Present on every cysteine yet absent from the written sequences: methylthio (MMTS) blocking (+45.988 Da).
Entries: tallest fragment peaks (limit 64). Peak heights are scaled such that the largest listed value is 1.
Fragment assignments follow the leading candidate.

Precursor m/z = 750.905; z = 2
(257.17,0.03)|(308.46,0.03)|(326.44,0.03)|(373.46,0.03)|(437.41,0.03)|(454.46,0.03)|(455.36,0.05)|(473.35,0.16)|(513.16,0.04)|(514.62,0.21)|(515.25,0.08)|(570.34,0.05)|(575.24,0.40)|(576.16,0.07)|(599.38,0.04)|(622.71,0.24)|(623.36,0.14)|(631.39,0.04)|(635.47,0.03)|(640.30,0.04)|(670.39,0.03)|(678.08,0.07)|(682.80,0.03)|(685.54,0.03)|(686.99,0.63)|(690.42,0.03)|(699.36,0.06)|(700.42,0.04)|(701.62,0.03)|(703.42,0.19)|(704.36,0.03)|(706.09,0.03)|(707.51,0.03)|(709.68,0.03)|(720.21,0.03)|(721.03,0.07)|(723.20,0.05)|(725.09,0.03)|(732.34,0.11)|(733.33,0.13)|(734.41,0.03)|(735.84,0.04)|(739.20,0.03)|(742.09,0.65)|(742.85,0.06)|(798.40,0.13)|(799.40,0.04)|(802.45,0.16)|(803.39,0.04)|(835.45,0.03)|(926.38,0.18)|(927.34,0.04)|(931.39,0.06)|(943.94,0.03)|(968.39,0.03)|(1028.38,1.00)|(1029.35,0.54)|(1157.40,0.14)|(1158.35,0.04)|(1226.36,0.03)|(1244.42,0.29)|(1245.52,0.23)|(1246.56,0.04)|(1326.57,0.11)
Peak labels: 575.24 [y(5)]; 703.42 [y(6)]; 802.45 [y(7)]; 931.39 [y(8)]; 1028.38 [y(9)]; 514.62 [y(9)++]; 1157.40 [y(10)]; 1244.42 [y(11)]; 622.71 [y(11)++]; 686.99 [y(12)++]; 257.17 [b(2)]; 473.35 [b(4)]; 570.34 [b(5)]; 699.36 [b(6)]; 798.40 [b(7)]; 926.38 [b(8)]; 1326.57 [b(12)]; 455.36 [b(4)-H2O]; 742.09 [p-H2O++]; 576.16 [y(5) isotope]; 704.36 [y(6) isotope]; 799.40 [b(7) isotope]; 803.39 [y(7) isotope]; 927.34 [b(8) isotope]; 1029.35 [y(9) isotope]; 1158.35 [y(10) isotope]; 1245.52 [y(11) isotope]
Ranking:
  KKSEPEVKPSSER - near certain, 99%
Molecular formula: C63H109N19O23
Calculated mass: 1499.7944 Da
Backbone bonds with an ion: 9 of 12
From protein: SAP domain-containing protein (BEMITA_LOCUS8229, A0A9P0F2P4)
Precursor neutral mass: 1499.795 Da

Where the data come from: Organism: Bemisia tabaci. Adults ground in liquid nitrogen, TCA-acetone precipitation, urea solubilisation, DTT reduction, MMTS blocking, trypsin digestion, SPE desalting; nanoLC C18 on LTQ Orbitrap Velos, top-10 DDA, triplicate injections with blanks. Recorded for this sample: material: whole adult insects; medium: cotton seedlings. Digestion enzyme: trypsin. Tandem mass spectra were obtained on LTQ Orbitrap Velos. Fragment masses are of low resolution, good to about 0.5 m/z.